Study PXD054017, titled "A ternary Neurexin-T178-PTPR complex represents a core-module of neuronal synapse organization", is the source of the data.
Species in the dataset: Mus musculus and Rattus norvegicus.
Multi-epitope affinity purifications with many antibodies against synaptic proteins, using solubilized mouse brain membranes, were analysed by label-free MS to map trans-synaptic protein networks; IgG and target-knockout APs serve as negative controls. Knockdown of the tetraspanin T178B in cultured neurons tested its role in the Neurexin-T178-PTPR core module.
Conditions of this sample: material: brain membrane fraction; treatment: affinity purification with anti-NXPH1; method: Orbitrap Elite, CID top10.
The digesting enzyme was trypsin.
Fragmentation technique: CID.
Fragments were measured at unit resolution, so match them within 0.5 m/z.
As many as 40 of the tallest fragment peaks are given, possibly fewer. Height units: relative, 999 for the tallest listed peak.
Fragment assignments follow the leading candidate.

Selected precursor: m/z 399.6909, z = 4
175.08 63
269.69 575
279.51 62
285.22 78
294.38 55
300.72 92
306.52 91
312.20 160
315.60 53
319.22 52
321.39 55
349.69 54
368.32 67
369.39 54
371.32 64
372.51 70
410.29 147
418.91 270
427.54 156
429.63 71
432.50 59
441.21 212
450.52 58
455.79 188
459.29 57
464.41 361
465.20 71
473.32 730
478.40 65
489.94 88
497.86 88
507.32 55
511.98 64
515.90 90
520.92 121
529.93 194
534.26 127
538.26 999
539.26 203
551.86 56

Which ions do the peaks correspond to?
* 175.08 = y(1)
* 312.20 = y(2)
* 441.21 = y(3)
* 538.26 = y(4)
* 269.69 = y(4)^2+
* 478.40 = y(8)^2+
* 551.86 = y(9)^2+
* 489.94 = y(12)^3+
* 349.69 = b(6)^2+
* 429.63 = b(7)^2+
* 473.32 = b(8)^2+
* 529.93 = b(9)^2+
* 464.41 = b(8)-H2O^2+
* 520.92 = b(9)-H2O^2+
* 539.26 = y(4) 13C

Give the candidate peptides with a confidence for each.
  KLHDM(ox)GC(cam)SLPEHR (0.99)

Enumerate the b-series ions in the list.
b6, b7, b8 and b9.

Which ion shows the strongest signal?
The peak at m/z 538.26 comes from y(4), that is, the last 4 residues (PEHR), charge 1+.

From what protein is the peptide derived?
Rho GTPase-activating protein 32 (Arhgap32, Q811P8, Mus musculus), residues 1869 to 1881; the same sequence is also encoded elsewhere (other genes: 2).